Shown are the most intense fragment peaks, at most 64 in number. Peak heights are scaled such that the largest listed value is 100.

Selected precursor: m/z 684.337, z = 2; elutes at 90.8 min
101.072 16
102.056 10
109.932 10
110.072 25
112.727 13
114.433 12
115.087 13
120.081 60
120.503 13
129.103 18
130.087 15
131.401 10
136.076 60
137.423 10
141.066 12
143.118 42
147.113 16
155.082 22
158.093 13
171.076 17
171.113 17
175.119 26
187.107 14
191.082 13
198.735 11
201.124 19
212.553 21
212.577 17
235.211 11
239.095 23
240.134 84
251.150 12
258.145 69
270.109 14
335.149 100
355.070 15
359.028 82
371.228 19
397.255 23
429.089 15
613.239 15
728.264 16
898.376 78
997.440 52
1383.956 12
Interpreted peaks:
* 175.119 = y1 +R
* 335.149 = y2 +C[Carbamidomethyl]
* 613.239 = y4 +YD
* 728.264 = y5 +D
* 898.376 = y7 +GI
* 997.440 = y8 +V
* 258.145 = b3 +GSI
* 371.228 = b4 +I
* 158.093 = y1-NH3
* 240.134 = b3-H2O
* 143.118 = GI-CO internal
* 171.113 = GI internal
* 201.124 = SI internal
* 136.076 = immonium Y
Rank 1: GSIIVGIDYDC[Carbamidomethyl]R
Est. probability: 0.99
Modifications: carbamidomethylation on C11
Molecular formula: C58H94N16O20S
Calculated mass: 1366.6551 Da
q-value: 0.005
Measured neutral mass: 1366.659 Da
Residues whose order the peaks leave open: G1-I3, G6-I7, Y9-D10

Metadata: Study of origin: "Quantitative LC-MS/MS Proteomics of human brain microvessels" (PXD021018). Taxon: Homo sapiens. Sample conditions: material: brain microvessels; extract: tryptic peptides (FASP). Protease for the digest: trypsin. Acquired on Q Exactive HF with HCD.